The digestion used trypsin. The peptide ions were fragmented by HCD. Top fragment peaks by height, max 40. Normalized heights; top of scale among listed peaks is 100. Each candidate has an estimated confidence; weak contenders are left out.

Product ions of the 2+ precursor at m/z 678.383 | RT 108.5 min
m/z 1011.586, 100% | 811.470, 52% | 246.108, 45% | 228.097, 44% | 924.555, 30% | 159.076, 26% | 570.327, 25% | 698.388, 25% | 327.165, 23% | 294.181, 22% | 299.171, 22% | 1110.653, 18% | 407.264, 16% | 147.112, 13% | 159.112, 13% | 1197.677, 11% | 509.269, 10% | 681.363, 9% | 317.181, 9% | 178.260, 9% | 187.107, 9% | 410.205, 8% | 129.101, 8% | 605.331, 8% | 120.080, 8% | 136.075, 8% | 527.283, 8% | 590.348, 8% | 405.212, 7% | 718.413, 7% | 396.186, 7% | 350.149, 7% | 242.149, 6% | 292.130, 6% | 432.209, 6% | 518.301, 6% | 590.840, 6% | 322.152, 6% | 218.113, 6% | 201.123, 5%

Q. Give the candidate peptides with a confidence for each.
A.
* TGSVSLLQYLFK [99%]

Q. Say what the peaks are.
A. 120.080 F immonium, 129.101 y1-18, 136.075 Y immonium, 147.112 y1, 159.076 b2, 159.112 SV-28 internal, 187.107 SV internal, 201.123 SL internal, 218.113 a3, 228.097 b3-18, 242.149 LQ internal, 246.108 b3, 292.130 QY internal, 294.181 y2, 327.165 b4-18, 405.212 LQY internal, 407.264 y3, 432.209 b5, 527.283 b6-18, 570.327 y4, 681.363 y5-17, 698.388 y5, 811.470 y6, 924.555 y7, 1011.586 y8, 1110.653 y9, 1197.677 y10